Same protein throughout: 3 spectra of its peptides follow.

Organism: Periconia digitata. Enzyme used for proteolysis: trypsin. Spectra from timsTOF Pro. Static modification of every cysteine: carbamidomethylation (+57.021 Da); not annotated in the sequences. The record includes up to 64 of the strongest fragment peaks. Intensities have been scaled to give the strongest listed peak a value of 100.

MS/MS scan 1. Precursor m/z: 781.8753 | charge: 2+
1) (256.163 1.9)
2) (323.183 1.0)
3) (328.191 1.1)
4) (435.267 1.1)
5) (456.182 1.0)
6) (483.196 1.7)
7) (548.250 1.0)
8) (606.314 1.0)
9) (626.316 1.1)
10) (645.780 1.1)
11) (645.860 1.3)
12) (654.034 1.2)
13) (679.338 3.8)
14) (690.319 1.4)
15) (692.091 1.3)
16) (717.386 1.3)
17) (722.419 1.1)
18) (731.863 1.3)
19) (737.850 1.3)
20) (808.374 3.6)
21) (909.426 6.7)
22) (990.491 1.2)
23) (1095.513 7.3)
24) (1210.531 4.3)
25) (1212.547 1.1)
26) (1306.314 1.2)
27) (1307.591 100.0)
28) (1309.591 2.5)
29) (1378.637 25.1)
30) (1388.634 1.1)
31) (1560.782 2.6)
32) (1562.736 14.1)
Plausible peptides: {"ALAPDWTEDEIFR": "99%"}
Peak identities:
256.16	b3
435.27	y3
548.25	y8++
645.78	y10-NH3++
679.34	y5
737.85	y12-NH3++
808.37	y6
909.43	y7
1095.51	y8
1210.53	y9
1307.59	y10
1378.64	y11
1388.63	b12
1562.74	precursor

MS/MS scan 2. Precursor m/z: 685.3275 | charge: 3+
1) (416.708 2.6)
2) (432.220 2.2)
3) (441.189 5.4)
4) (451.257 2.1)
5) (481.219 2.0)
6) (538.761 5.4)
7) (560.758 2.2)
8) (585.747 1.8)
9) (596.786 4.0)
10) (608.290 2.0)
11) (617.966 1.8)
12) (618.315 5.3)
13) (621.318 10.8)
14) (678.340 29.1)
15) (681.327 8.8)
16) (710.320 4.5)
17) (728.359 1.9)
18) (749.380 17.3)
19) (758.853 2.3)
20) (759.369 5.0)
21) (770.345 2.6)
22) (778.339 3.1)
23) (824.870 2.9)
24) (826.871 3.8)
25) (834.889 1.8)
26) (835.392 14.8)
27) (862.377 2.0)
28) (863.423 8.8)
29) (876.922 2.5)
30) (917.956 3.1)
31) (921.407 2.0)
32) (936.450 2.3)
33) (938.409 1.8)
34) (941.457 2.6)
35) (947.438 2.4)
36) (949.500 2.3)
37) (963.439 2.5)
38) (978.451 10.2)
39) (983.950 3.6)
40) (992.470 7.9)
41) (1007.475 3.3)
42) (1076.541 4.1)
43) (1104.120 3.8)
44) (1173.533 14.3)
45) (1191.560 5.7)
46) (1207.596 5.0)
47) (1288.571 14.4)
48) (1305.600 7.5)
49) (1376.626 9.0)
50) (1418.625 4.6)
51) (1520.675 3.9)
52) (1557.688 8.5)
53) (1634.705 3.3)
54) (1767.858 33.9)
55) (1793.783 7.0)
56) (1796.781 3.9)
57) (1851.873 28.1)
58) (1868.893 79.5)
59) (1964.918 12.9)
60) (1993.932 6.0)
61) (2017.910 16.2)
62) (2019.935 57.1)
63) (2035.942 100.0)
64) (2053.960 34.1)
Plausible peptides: {"ANTVIHPDVEDNAGTMELK": "99%"}
Peak identities:
432.22	y8++
481.22	y9-NH3++
538.76	b10++
621.32	y5
678.34	y6
749.38	y7
758.85	b15-H2O++
778.34	y14++
824.87	b16-NH3++
834.89	y15++
863.42	y8
978.45	y9
1076.54	b10
1173.53	b11-H2O
1191.56	b11
1288.57	b12-NH3
1305.60	b12
1376.63	b13
1418.63	y13
1767.86	y16
1851.87	y17-NH3
1868.89	y17
1964.92	y18-H2O
2053.96	precursor

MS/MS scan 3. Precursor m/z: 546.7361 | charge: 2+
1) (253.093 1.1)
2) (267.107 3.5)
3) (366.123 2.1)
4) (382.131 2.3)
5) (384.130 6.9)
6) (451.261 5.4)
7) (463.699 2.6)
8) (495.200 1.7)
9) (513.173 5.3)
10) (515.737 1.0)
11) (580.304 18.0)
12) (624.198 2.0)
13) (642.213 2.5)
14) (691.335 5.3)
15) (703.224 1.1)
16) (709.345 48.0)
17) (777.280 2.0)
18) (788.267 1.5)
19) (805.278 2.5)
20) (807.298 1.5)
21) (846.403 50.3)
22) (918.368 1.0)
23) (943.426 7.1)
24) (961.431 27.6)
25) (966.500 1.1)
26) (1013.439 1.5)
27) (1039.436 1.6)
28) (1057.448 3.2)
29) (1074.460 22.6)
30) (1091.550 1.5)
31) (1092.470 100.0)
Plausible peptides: {"MDHEEYLR": "99%"}
Peak identities:
253.09	DH internal
267.11	HE internal
366.12	b3-H2O
382.13	DHE internal
384.13	b3
451.26	y3
513.17	b4
580.30	y4
624.20	b5-H2O
642.21	b5
691.34	y5-H2O
709.35	y5
777.28	a6
805.28	b6
846.40	y6
943.43	y7-H2O
961.43	y7
1092.47	precursor

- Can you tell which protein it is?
  Glucose-6-phosphate 1-dehydrogenase (PDIGIT_LOCUS6384, A0A9W4UBU6).

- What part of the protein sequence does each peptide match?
  ANTVIHPDVEDNAGTMELK (2-20), MDHEEYLR (66-73), ALAPDWTEDEIFR (179-191).

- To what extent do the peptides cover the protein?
  Covered residues: 40/510 (8%).